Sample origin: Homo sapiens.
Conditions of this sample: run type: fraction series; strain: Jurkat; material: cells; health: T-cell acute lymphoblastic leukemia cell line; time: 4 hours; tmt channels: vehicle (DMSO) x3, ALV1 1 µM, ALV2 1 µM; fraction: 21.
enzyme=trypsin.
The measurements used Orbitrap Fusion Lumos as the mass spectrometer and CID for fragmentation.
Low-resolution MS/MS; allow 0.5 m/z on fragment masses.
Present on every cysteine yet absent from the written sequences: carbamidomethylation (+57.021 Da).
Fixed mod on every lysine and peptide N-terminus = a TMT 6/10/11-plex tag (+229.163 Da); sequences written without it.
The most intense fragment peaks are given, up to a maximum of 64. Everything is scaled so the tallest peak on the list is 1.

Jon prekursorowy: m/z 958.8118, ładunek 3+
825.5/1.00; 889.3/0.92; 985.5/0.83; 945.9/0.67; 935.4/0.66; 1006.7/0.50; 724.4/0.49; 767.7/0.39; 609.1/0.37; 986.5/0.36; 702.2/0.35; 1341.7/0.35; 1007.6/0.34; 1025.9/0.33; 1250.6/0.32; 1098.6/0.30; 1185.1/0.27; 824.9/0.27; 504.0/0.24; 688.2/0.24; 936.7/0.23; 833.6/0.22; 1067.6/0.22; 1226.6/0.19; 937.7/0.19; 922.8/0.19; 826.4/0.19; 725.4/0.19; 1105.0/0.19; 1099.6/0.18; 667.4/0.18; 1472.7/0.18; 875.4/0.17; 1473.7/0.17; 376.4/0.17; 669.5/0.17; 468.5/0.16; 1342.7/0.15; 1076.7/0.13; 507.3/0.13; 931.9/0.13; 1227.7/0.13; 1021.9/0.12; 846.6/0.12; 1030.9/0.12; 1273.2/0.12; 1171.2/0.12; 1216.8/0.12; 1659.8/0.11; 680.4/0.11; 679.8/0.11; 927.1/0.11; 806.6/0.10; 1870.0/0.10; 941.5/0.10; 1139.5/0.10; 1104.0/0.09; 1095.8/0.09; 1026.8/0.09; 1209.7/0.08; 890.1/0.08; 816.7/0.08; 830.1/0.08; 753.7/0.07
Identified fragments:
376.4  y1 +K
507.3  y2 +M
667.4  y3 +C
724.4  y4 +G
825.5  y5 +T
985.5  y6 +C
1098.6  y7 +L
1226.6  y8 +Q
1341.7  y9 +D
1472.7  y10 +M
830.1  y11 2+ +W
669.5  b4
806.6  b5 +H
468.5  b6 2+ +E
1006.7  b7 +A
504.0  b7 2+
1216.8  b9 +PL
609.1  b9 2+
702.2  b10 2+ +W
767.7  b11 2+ +M
824.9  b12 2+ +D
889.3  b13 2+ +Q
945.9  b14 2+ +L
1025.9  b15 2+ +C
1105.0  b17 2+ +TG
1209.7  y8-NH3
936.7  b14-H2O 2+
1095.8  b17-H2O 2+
816.7  y18 3+ or b12-NH3 2+
725.4  y4 isotope
826.4  y5 isotope
986.5  y6 isotope
1007.6  b7 isotope
1099.6  y7 isotope
1227.7  y8 isotope
1342.7  y9 isotope
1473.7  y10 isotope
Plausible peptides: {"TPLQHEAPLWMDQLCTGCMK": "very strong, 99%"}
PTMs: only the fixed ones | Chemical formula: C119[13C]8H202N30[15N]2O35S4 | Precursor mass error: +1.2 ppm | Explained intensity: 71% | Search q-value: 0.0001 | Protein: 5'-nucleotidase domain-containing protein 2 (NT5DC2, Q9H857) | Organism: Homo sapiens | Observed mass: 2873.414 Da | Order not shown by the fragments: T1-Q4, P8-L9